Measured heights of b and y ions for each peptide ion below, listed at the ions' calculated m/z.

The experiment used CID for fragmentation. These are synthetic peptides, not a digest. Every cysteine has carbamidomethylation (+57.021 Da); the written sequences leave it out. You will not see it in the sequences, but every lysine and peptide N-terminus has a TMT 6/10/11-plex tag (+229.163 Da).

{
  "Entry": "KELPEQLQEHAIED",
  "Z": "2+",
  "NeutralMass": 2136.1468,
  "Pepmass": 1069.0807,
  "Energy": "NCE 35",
  "data": [[584.267,6,"y5"],[587.428,7,"b1"],[648.900,3,"b7^2+"],[654.807,2,"y11^2+"],[713.310,22,"y6"],[716.471,16,"b2"],[777.451,44,"b9^2+"],[829.555,22,"b3"],[841.369,1,"y7"],[845.980,78,"b10^2+"],[881.499,100,"b11^2+"],[926.608,2,"b4"],[938.041,84,"b12^2+"],[954.453,4,"y8"],[1002.562,50,"b13^2+"],[1055.650,7,"b5"],[1183.709,7,"b6"],[1296.793,11,"b7"],[1308.607,13,"y11"],[1421.691,4,"y12"],[1424.851,16,"b8"],[1550.733,2,"y13"],[1553.894,18,"b9"]]
}

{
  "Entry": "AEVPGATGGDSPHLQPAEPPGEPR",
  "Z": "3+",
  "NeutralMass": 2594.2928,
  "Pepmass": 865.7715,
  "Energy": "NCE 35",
  "data": [[272.172,6,"y2"],[301.207,1,"b1"],[430.250,12,"b2"],[458.236,2,"y4"],[529.318,18,"b3"],[555.289,4,"y5"],[626.371,2,"b4"],[652.341,89,"y6"],[664.341,13,"y12^2+"],[683.393,2,"b5"],[703.349,51,"b13^2+"],[712.868,14,"y13^2+"],[754.430,11,"b6"],[756.384,28,"y14^2+"],[759.891,54,"b14^2+"],[781.384,6,"y7"],[813.897,6,"y15^2+"],[823.920,100,"b15^2+"],[842.408,6,"y16^2+"],[852.421,5,"y8"],[855.477,7,"b7"],[912.499,5,"b8"],[949.474,85,"y9"],[956.961,2,"y19^2+"],[969.520,3,"b9"],[972.487,89,"b18^2+"],[1021.013,5,"b19^2+"],[1033.998,9,"y21^2+"],[1069.539,2,"b20^2+"],[1077.532,18,"y10"],[1083.532,12,"y22^2+"],[1084.547,36,"b10"],[1148.054,2,"y23^2+"],[1162.571,33,"b22^2+"],[1171.579,16,"b11"],[1190.616,9,"y11"],[1211.098,4,"b23^2+"],[1327.675,3,"y12"],[1405.691,2,"b13"],[1424.728,3,"y13"],[1518.775,3,"b14"],[1646.834,3,"b15"],[1943.966,2,"b18"]]
}

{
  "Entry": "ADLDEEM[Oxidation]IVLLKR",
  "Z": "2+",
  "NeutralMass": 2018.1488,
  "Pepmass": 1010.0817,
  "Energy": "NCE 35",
  "data": [[301.207,4,"b1"],[416.234,42,"b2"],[485.852,2,"y6^2+"],[529.318,8,"b3"],[532.377,11,"y2"],[559.370,2,"y7^2+"],[623.891,2,"y8^2+"],[644.345,100,"b4"],[645.461,45,"y3"],[688.413,22,"y9^2+"],[745.926,5,"y10^2+"],[758.545,19,"y4"],[773.388,24,"b5"],[802.468,53,"y11^2+"],[857.613,16,"y5"],[859.982,8,"y12^2+"],[902.430,34,"b6"],[923.026,23,"b12^2+"],[970.697,15,"y6"],[1049.466,5,"b7"],[1117.733,11,"y7"],[1162.550,7,"b8"],[1246.775,11,"y8"],[1261.618,9,"b9"],[1374.702,23,"b10"],[1375.818,58,"y9"],[1487.786,5,"b11"],[1490.845,9,"y10"],[1603.929,17,"y11"],[1718.956,5,"y12"],[1845.044,16,"b12"]]
}